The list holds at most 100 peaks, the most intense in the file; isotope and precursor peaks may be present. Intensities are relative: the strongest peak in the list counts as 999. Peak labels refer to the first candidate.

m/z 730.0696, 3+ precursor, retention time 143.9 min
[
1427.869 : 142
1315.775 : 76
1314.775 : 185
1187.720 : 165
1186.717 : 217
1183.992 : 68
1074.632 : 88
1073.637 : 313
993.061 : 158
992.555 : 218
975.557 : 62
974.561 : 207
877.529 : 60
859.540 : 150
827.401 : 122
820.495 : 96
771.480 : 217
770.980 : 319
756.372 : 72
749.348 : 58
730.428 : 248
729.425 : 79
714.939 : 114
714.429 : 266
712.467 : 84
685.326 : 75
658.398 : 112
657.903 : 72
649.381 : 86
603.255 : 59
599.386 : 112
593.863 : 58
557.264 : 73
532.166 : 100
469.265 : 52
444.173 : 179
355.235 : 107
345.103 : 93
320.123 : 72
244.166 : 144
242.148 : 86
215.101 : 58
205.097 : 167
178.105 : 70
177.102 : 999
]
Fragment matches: 244.166: y2 +PK, 599.386: y5 +LNK, 712.467: y6 +L, 859.540: y7 +F, 974.561: y8 +D, 1073.637: y9 +V, 1186.717: y10 +I, 593.863: y10^2, 1314.775: y11 +Q, 657.903: y11^2, 1427.869: y12 +L, 714.429: y12^2, 770.980: y13^2 +L, 820.495: y14^2 +V, 877.529: y15^2 +N, 992.555: y17^2 +DD, 205.097: b2 +GF, 320.123: b3 +D, 355.235: y3-NH3, 649.381: y11-NH3^2, 532.166: b5-NH3, 177.102: a2, 215.101: VD internal, 242.148: LQ internal, 345.103: DDN internal, 444.173: DDNV internal, 178.105: a2 isotope, 771.480: y13^2 isotope, 975.557: y8 isotope, 993.061: y17^2 isotope, 1074.632: y9 isotope, 1187.720: y10 isotope, 1315.775: y11 isotope
Candidates:
  GFDDNVLLQIVDFLLNKPK (99%)
Mods: none | Calculated mass: 2187.1940 Da | Error: -3.2 ppm | Matched intensity: 83% | Precursor neutral mass: 2187.187 Da | Order not shown by the fragments: G1-F2, L15-K17, P18-K19

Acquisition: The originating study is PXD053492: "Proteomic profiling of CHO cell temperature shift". The analysed material came from Cricetulus griseus. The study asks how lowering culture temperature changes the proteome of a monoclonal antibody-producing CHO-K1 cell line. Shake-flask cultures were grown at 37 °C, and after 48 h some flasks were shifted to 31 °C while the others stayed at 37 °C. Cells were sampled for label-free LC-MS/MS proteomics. The sample: strain: CHO-K1 (monoclonal antibody producing); material: cells; medium: SFM-II; treatment: 37 °C (no shift). Protein digestion was performed with trypsin. Run on Orbitrap Eclipse, fragmented with HCD.